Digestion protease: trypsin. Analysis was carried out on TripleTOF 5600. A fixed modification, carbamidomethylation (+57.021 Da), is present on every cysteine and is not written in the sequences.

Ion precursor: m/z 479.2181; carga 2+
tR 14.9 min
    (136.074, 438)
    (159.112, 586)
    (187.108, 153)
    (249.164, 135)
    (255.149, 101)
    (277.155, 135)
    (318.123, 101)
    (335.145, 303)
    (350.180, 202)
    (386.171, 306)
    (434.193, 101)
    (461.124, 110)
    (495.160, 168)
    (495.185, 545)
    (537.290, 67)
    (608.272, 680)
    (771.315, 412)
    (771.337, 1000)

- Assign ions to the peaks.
  771.337 → y5
608.272 → y4
159.112 → a2
495.185 → y3
136.074 → imm Y
386.171 → y5²⁺
335.145 → y2
350.180 → b3
187.108 → b2
249.164 → int YL-CO
277.155 → int YL
318.123 → y2-NH3

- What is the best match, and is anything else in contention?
  SVYLCCR, probability 98%

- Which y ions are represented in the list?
  y2, y3, y4 and y5.

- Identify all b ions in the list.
  b2 and b3.

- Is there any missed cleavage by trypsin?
  No missed cleavages.

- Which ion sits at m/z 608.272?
  The ion at m/z 608.272 is y4, corresponding to the last 4 residues (LCCR), charge 1+.